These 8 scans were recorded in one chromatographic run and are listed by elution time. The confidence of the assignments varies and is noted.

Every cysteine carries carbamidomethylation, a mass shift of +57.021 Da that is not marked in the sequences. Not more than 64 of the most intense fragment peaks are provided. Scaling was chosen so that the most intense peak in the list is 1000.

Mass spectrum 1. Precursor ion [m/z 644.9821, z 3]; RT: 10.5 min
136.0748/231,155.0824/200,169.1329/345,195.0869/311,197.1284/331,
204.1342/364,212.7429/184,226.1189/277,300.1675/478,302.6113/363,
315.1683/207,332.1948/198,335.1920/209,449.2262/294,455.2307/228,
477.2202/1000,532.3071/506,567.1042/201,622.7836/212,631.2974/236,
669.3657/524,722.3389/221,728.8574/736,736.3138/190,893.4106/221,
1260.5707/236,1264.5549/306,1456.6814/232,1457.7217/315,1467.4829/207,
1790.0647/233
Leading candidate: GPQGHPVYGNEQHSLQGK - fairly high, 90%
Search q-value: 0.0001
From protein: Glutamate decarboxylase (ASPBRDRAFT_46120, A0A1L9UAY6)
Location: 484-501
Residues whose order the peaks leave open: G1-P2, Q3-H5, P6-G9, N10-Q12, S14-L15, G17-K18
Assigned peaks:
m/z 136.0748: imm Y
m/z 155.0824: b2
m/z 169.1329: int PV-CO
m/z 195.0869: int GH
m/z 197.1284: int PV
m/z 204.1342: y2
m/z 226.1189: int PQ
m/z 315.1683: y3-NH3
m/z 332.1948: y3
m/z 335.1920: y6++
m/z 449.2262: a5
m/z 455.2307: y8-NH3++
m/z 477.2202: b5
m/z 532.3071: y5
m/z 669.3657: y6
m/z 728.8574: y13++
m/z 736.3138: b14-NH3++
m/z 893.4106: b9
m/z 1264.5549: b12

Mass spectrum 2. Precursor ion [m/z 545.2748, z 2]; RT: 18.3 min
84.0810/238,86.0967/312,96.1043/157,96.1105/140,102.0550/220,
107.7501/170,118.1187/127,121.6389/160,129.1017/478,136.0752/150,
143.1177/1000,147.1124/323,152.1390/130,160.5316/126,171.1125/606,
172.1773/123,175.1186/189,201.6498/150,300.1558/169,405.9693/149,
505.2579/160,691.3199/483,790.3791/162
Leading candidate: GIEVGESAAEK - high, 99%
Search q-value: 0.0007
From protein: LEA domain protein (ASPBRDRAFT_117972, A0A1L9UWK3)
Location: 66-76
Residues whose order the peaks leave open: G1-I2, G5-E6, S7-E10
Assigned peaks:
m/z 84.0810: imm K-NH3
m/z 86.0967: imm L/I
m/z 102.0550: imm E
m/z 129.1017: y1-H2O
m/z 143.1177: a2
m/z 147.1124: y1
m/z 171.1125: b2
m/z 300.1558: b3
m/z 505.2579: y5
m/z 691.3199: y7
m/z 790.3791: y8

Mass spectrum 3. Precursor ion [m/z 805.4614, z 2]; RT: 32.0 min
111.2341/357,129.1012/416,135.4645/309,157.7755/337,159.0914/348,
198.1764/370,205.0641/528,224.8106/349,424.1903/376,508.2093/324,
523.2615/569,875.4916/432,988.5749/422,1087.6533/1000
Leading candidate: SAAGHVVLGVVGYKPR - low, 60%
Assigned peaks:
m/z 424.1903: b5
m/z 523.2615: b6
m/z 988.5749: y9
m/z 1087.6533: y10

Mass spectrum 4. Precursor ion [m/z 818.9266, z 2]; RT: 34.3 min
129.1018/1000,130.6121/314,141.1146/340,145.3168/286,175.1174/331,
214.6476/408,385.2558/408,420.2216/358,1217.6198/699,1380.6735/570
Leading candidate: KQYAGNGEQYLPLR - fairly high, 90%
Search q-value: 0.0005
From protein: MGS-like domain-containing protein (ASPBRDRAFT_44222, A0A1L9UI06)
Location: 192-205
Residues whose order the peaks leave open: K1-Q2, A4-L11, P12-L13
Assigned peaks:
m/z 175.1174: y1
m/z 385.2558: y3
m/z 420.2216: b3
m/z 1217.6198: y11
m/z 1380.6735: y12

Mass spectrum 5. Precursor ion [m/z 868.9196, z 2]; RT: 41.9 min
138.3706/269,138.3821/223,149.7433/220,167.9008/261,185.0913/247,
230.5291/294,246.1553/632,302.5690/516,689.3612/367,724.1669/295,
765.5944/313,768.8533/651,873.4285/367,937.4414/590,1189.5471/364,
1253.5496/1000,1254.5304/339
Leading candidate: ISPSVGCVM(+15.99)TGSIADAR - fairly high, 90%
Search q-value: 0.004
From protein: Proteasome subunit alpha type (ASPBRDRAFT_51778, A0A1L9UWU6)
Location: 69-85
Residues whose order the peaks leave open: I1-S2, P3-V5, G6-V8, M9-T10, G11-D15, A16-R17
Assigned peaks:
m/z 185.0913: int SP
m/z 246.1553: y2
m/z 689.3612: y7
m/z 768.8533: y15++
m/z 937.4414: y9
m/z 1253.5496: y12

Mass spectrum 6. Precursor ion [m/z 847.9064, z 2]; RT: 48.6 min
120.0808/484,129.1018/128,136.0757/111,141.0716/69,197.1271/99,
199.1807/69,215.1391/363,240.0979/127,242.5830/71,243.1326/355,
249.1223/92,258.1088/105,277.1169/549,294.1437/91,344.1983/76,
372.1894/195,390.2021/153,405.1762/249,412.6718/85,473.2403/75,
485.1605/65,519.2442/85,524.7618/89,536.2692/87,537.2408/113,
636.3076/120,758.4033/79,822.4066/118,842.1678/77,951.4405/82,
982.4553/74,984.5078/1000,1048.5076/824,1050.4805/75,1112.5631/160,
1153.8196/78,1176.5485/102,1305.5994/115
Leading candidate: EIFEQPESVVNTM(+15.99)R - high, 99%
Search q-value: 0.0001
From protein: glutamine--fructose-6-phosphate transaminase (isomerizing) (ASPBRDRAFT_208488, A0A1L9UGQ4)
Location: 340-353
Residues whose order the peaks leave open: E1-I2, S8-V9, N11-R14
Assigned peaks:
m/z 120.0808: imm F
m/z 215.1391: a2
m/z 240.0979: int EQ-H2O
m/z 243.1326: b2
m/z 249.1223: int FE-CO
m/z 258.1088: int EQ
m/z 277.1169: int FE
m/z 372.1894: b3-H2O
m/z 390.2021: b3
m/z 405.1762: int FEQ
m/z 473.2403: y4-CH4SO
m/z 519.2442: b4
m/z 524.7618: y9++
m/z 537.2408: y4
m/z 636.3076: y5
m/z 822.4066: y7
m/z 951.4405: y8
m/z 984.5078: y9-CH4SO
m/z 1048.5076: y9
m/z 1112.5631: y10-CH4SO
m/z 1176.5485: y10
m/z 1305.5994: y11

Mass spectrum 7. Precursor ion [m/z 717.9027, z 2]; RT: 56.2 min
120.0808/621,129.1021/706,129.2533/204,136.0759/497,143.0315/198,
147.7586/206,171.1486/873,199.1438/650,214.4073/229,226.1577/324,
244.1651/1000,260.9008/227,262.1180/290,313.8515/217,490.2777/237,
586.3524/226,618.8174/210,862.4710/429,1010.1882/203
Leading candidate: VVFNLFEKDVPK - fairly high, 90%
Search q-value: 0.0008
From protein: Peptidyl-prolyl cis-trans isomerase (ASPBRDRAFT_42598, A0A1L9UMX5)
Location: 26-37
Residues whose order the peaks leave open: F3-L5, F6-E7, K8-V10, P11-K12
Assigned peaks:
m/z 120.0808: imm F
m/z 129.1021: y1-H2O
m/z 171.1486: a2
m/z 199.1438: b2
m/z 244.1651: y2
m/z 262.1180: int FN
m/z 586.3524: y5
m/z 862.4710: y7

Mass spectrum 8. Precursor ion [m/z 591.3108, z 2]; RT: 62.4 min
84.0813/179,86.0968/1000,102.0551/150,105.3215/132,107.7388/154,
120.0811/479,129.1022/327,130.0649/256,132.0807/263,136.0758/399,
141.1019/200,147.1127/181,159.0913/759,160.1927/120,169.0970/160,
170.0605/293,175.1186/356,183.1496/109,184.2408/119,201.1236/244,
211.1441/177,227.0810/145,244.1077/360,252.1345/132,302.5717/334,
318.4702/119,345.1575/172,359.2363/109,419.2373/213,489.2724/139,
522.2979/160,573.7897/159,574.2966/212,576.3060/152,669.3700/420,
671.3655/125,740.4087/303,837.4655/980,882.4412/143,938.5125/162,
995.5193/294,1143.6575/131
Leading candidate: WGTPAFYLAR - high, 99%
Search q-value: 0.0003
From protein: Actin-related protein 4 (ASPBRDRAFT_116277, A0A1L9UUU3)
Location: 166-175
Residues whose order the peaks leave open: L8-A9
Assigned peaks:
m/z 86.0968: imm L/I
m/z 120.0811: imm F
m/z 136.0758: imm Y
m/z 141.1019: int PA-CO
m/z 159.0913: imm W
m/z 169.0970: int PA
m/z 175.1186: y1
m/z 244.1077: b2
m/z 345.1575: b3
m/z 359.2363: y3
m/z 419.2373: y7++
m/z 489.2724: y9-H2O++
m/z 522.2979: y4
m/z 669.3700: y5
m/z 740.4087: y6
m/z 837.4655: y7
m/z 938.5125: y8
m/z 995.5193: y9

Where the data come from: Sampled organism(s): Aspergillus brasiliensis CBS 101740. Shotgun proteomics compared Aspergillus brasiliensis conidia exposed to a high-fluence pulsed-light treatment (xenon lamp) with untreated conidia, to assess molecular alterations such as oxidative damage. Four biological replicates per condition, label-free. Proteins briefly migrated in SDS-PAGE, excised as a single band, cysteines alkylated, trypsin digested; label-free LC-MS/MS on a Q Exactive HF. Sample conditions: strain: CBS 101740; material: conidia; treatment: pulsed light; dose: 1.24 J/cm2. The peptides come from proteins digested with trypsin. Measurements were performed with Q Exactive HF as the instrument.